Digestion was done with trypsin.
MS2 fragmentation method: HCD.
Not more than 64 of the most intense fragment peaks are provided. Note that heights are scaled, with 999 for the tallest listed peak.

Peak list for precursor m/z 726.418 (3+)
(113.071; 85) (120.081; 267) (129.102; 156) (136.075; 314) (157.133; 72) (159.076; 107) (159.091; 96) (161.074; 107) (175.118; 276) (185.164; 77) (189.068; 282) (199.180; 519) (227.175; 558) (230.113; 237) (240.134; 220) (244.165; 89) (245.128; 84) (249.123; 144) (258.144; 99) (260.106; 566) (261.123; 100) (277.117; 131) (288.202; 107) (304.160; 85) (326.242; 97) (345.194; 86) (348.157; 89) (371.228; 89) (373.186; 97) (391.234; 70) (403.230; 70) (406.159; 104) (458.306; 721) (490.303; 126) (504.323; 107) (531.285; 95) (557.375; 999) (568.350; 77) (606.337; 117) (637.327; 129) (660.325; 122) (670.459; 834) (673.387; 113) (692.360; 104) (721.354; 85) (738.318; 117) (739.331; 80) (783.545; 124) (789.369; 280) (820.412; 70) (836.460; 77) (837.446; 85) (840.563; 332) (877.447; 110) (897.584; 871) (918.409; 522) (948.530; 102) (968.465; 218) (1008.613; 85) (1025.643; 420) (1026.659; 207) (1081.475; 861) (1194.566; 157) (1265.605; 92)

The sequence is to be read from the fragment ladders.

Charge 3+ and m/z 726.418 put the neutral mass of the precursor at 2176.232 Da.

Reading the y ions from the C-terminus, with water plus a proton (19.018) as the start:
y1 175.118: +156.100 = R
y2 288.202: +113.084 = L/I
y4 458.306: +170.104 = possibly A + V, or G + L/I (order not shown)
y5 557.375: +99.069 = V
y6 670.459: +113.084 = L/I
y7 783.545: +113.086 = L/I
y8 840.563: +57.018 = G
y9 897.584: +57.021 = G
y10 1025.643: +128.059 = Q
Remaining mass between the last y ion and MH+: 1151.60 = an unresolved gap

Reading the b ions from the N-terminus, with a proton (1.007) as the start:
b2 227.175: +226.168 = maybe L/I + L/I
b3 326.242: +99.067 = V
b? 673.387: +347.145 = an unresolved gap
b? 836.460: +163.073 = Y

Joining the ladders at b 836.460 and y 1025.643: 316.14 = possibly C(+57.02) + R (order not shown)

These steps get as far as <226.168>V<347.145>Y<316.14>QGGLLV<170.104>LR, leaving the gaps open. Each L may be isoleucine.

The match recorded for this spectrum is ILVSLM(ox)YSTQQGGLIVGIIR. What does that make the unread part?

Gap 226.168 -> IL (226.168)
Gap 347.145 -> SLM(ox) (347.151)
Gap 316.14 -> STQ (316.138)
Gap 170.104 -> GI (170.106)
Whole peptide: calculated 2176.229 Da, measured 2176.232.

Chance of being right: 0.99
Fragment assignments: 136.075 = immonium Y, 175.118 = y1+, 199.180 = a2+, 227.175 = b2+, 230.113 = internal TQ, 288.202 = y2+, 326.242 = b3+, 348.157 = internal SLM(ox), 458.306 = y4+, 557.375 = y5+, 670.459 = y6+, 673.387 = b6+, 783.545 = y7+, 836.460 = b7+, 840.563 = y8+, 897.584 = y9+, 1008.613 = y10-NH3+, 1025.643 = y10+
Likely also present: GMALYEEEQVER, 2+, precursor 727.33. Ions: 189.068 = b2+, 260.106 = b3+, 304.160 = y2+, 373.186 = b4+, 403.230 = y3+, 531.285 = y4+, 660.325 = y5+, 789.369 = y6+, 918.409 = y7+, 1081.475 = y8+, 1194.566 = y9+